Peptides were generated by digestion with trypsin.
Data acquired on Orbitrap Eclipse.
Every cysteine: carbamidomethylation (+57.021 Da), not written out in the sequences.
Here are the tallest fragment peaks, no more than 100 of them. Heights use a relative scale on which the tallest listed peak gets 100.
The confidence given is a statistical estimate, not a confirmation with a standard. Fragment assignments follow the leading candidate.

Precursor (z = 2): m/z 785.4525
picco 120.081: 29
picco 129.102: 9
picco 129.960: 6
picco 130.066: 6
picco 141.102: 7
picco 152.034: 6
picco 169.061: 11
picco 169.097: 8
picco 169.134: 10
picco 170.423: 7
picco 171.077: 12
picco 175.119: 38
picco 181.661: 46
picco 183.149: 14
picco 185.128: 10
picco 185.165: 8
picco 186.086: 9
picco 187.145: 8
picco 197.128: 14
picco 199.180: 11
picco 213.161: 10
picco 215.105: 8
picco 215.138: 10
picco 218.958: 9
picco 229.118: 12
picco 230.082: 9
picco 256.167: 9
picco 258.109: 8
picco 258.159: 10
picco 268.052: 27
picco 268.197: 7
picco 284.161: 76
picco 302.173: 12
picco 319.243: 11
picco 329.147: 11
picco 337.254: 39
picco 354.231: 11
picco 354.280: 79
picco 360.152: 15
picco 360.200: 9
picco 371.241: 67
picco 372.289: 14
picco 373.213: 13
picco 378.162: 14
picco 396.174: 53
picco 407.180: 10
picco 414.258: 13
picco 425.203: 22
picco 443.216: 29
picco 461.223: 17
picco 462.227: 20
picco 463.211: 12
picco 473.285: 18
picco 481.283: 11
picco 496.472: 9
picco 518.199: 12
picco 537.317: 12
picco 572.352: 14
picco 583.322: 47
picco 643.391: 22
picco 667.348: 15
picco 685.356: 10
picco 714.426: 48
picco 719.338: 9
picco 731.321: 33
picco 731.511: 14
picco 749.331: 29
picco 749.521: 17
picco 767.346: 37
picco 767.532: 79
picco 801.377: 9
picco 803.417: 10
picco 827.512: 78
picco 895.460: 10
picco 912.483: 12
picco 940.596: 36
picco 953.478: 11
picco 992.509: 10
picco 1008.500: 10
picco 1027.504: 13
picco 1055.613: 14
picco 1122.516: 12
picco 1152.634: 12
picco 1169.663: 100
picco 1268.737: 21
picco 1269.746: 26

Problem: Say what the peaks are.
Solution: y1 (175.119), y3 (360.200), y4 (473.285), y5 (572.352), y6 (643.391), y7 (714.426), y8 (827.512), y8^2 (414.258), y9 (940.596), y10 (1055.613), y11 (1169.663), y12 (1268.737), b3 (302.173), y11-17 (1152.634), b2-18 (171.077), b3-18 (284.161), int LAA (256.167), int VND (329.147), y12 isotope (1269.746)

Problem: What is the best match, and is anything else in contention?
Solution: STLVNDILAAVLANR
Certainty: 99%
Another precursor seems to contribute: WVASVEELMNAVDESIPDPVR (3+, m/z 786.05): y3 (371.241), y5 (583.322), b7 (801.377), y8 (912.483), y9 (1027.504)